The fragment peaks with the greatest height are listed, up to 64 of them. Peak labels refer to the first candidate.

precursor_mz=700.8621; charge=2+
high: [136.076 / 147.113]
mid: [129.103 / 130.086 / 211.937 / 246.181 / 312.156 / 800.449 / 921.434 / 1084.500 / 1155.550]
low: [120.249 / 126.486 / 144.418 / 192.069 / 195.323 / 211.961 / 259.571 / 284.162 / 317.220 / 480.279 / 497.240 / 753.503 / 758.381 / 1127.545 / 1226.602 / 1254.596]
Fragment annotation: 147.11 (y1); 246.18 (y2); 317.22 (y3); 480.28 (y4); 758.38 (b7); 921.43 (b8); 1084.50 (b9); 1155.55 (b10); 1254.60 (b11); 129.10 (y1-H2O); 130.09 (y1-NH3); 1127.55 (a10); 497.24 (internal-YYAV); 136.08 (imm(Y))
Matches:
1) SRGENITYYAVK: 0.90
Mods: none
Molecular formula: C62H97N17O20
Theoretical neutral mass: 1399.7096 Da
Precursor mass error: +0.0 ppm
Matched intensity: 77%
Observed mass: 1399.710 Da
Order not shown by the fragments: S1-T7

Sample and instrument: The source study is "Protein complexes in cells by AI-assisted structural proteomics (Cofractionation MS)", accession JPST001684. Sample organism: Bacillus subtilis subsp. subtilis str. 168. The sample: strain: 168. Proteins were subjected to digestion with trypsin. Which instrument? Q Exactive.